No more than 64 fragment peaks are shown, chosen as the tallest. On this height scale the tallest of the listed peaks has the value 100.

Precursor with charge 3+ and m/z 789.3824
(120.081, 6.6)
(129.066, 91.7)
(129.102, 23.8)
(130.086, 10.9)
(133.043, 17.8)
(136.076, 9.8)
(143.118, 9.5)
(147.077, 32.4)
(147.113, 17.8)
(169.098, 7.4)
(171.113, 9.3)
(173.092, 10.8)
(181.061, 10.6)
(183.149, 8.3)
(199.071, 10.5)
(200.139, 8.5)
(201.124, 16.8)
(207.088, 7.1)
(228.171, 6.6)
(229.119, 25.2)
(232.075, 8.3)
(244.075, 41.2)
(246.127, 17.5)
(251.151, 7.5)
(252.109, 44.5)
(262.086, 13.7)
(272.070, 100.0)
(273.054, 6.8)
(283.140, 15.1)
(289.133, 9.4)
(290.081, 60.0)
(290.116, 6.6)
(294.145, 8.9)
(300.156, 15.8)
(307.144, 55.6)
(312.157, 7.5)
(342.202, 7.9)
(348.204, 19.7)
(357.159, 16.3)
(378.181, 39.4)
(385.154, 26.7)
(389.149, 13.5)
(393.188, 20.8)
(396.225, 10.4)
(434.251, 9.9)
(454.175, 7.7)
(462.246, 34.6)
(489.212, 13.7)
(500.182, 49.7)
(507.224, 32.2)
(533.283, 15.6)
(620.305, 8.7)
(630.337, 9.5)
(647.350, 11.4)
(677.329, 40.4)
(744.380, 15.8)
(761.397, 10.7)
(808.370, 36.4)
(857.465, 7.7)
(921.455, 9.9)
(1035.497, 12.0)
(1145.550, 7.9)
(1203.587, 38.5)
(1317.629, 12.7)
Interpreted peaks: 129.102 is y1-H2O, 130.086 is y1-NH3, 133.043 is imm C(cam), 143.118 is internal GI-CO, 147.113 is y1, 169.098 is internal AP, 171.113 is internal GI, 201.124 is internal ID-CO, 229.119 is internal ID, 232.075 is internal AC(+57.02), 251.151 is internal LH, 252.109 is internal HN, 262.086 is a2, 272.070 is b2-H2O, 283.140 is internal NPA, 289.133 is y2-H2O, 290.081 is b2, 290.116 is y2-NH3, 300.156 is internal DLA, 307.144 is y2, 342.202 is internal IDL, 348.204 is internal PLH, 378.181 is y3, 385.154 is b3-H2O, 389.149 is internal C(+57.02)ID, 396.225 is internal PANI, 462.246 is internal PLHN, 489.212 is y4-H2O, 500.182 is b4-H2O, 507.224 is y4, 620.305 is y5, 630.337 is internal PLHNPA, 677.329 is y6, 808.370 is y7, 921.455 is y8, 1035.497 is y9, 1145.550 is b10-H2O, 1203.587 is y11, 1317.629 is y12
Candidates:
1. EC(+57.02)IDLAPLHNPANIMGIEAC(+57.02)K - 0.99
Molecular formula: C100H164N28O32S3 | Calculated mass: 2365.1229 Da | Precursor error: +1.1 ppm | Bonds covered: 12 of 20 | Protein: Acetate kinase (ackA, Q73P66) | Protein positions: 115-135 | Measured neutral mass: 2365.125 Da | Stretches of unproven order: E1-C2, I3-H9, P11-A12

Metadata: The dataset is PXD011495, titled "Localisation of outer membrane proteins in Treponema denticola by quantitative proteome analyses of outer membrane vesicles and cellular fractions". Species sampled: Treponema denticola ATCC 35405. Sample conditions: strain: ATCC 35405. Digested with trypsin. Acquisition details: instrument Q Exactive, fragmentation HCD.